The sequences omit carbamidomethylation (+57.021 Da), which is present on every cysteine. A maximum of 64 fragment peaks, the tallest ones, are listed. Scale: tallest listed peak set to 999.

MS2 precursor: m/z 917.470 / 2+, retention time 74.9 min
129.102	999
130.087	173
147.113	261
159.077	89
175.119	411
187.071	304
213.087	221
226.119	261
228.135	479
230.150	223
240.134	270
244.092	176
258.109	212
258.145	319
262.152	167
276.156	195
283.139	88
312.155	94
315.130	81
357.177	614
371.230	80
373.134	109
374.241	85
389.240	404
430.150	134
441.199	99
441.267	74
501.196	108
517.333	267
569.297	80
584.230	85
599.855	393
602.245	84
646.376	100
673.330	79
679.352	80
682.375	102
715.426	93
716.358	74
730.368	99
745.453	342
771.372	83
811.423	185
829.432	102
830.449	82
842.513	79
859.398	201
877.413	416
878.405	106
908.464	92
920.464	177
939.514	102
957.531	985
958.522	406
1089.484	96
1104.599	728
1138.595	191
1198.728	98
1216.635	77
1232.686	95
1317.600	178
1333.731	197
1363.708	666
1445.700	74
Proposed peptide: ADADGATKFPDVEKLEK
Estimated probability: 99%
Chemical formula: C80H128N20O29 | Calculated mass: 1832.9156 Da | Matched intensity: 61% | Bonds covered: 14 of 16 | From protein: Dolichyl-phosphate beta-glucosyltransferase (ALG5, Q9Y673)
Matched peaks: 129.10 [y1-H2O], 957.53 [y8], 1104.60 [y9], 877.41 [b9], 389.24 [y3], 745.45 [y6], 258.15 [y2-H2O], 187.07 [b2], 517.33 [y4], 147.11 [y1], 230.15 [int. TK], 213.09 [int. PD], 258.11 [b3], 859.40 [b9-H2O], 1333.73 [y11], 276.16 [y2], 1317.60 [b13], 244.09 [int. ADG], 130.09 [y1-NH3], 430.15 [b5], 373.13 [b4], 501.20 [b6], 939.51 [y8-H2O], 682.38 [int. PDVEKL], 646.38 [y5], 441.20 [int. PDVE], 1089.48 [b11], 1232.69 [y10], 312.16 [int. PDV], 908.46 [precursor-H2O++], 159.08 [a2], 584.23 [b7-H2O], 602.25 [b7], 771.37 [b15-NH3++], 315.13 [int. ADGA], 569.30 [int. PDVEK], 371.23 [y3-H2O], 1445.70 [b14]

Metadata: Species sampled: Homo sapiens. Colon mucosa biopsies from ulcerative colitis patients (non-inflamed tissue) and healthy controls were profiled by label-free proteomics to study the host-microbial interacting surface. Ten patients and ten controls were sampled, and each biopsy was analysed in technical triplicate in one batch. Recorded for this sample: material: colon mucosa biopsy (sigmoid); clinical group: ulcerative colitis (non-inflamed tissue); method: nanoLC C18, Q Exactive Plus, positive DDA, label-free. Note that fragmentation was by HCD.